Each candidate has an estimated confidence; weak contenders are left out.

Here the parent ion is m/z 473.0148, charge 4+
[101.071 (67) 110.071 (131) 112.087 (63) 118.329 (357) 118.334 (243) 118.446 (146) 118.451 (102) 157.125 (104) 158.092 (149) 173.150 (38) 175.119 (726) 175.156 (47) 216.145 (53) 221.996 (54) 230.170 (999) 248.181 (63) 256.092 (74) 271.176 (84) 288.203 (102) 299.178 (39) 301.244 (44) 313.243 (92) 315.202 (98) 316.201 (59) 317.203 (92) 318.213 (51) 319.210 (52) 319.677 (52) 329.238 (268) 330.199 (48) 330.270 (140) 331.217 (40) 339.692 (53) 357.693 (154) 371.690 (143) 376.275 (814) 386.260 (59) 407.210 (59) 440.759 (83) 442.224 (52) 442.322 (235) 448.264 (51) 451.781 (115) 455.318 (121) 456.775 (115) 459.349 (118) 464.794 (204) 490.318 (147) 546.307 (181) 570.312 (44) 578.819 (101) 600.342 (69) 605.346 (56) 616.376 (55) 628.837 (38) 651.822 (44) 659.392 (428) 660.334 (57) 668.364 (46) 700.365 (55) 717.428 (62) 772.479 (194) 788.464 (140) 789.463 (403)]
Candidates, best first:
1. [TMT6plex]-VLQGERPM[Oxidation]AGDNK[TMT6plex], 98%
Modifications: a TMT 6/10/11-plex tag on the N-terminus, oxidation on M8 and a TMT 6/10/11-plex tag on K13
Molecular formula: C74[13C]8H139N21[15N]2O25S
Mass error: +3.1 ppm
Backbone bonds with an ion: 8 of 12
Source protein: Chaperone protein DnaK (dnaK, A0A6P1ZEN0)
Organism: Oceanidesulfovibrio marinus
Observed mass: 1888.030 Da
Termini: one end was not made by the enzyme
Stretches of unproven order: G4-R6, P7-M8, A9-G10
Marked peaks: Q immonium = 101.071 | R-NH3 immonium = 112.087 | intact tag = 230.170 | a1 = 301.244 | b1 = 329.238 | y1 = 376.275 | b2 = 442.322 | b6-NH3 2+ = 448.264 | b6 2+ = 456.775 | y2 = 490.318 | b8-NH3 2+ = 570.312 | b8 2+ = 578.819 | y3 = 605.346 | y10-NH3 2+ = 651.822 | y10 2+ = 660.334 | b11 2+ = 700.365

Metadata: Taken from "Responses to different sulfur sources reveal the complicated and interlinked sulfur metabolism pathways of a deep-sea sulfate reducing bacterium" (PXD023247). Sample from Oceanidesulfovibrio marinus. Recorded for this sample: run type: fraction series; strain: CS1; material: cells. The proteins underwent trypsin digestion. Mass spectrometer Q Exactive Plus, fragmentation HCD.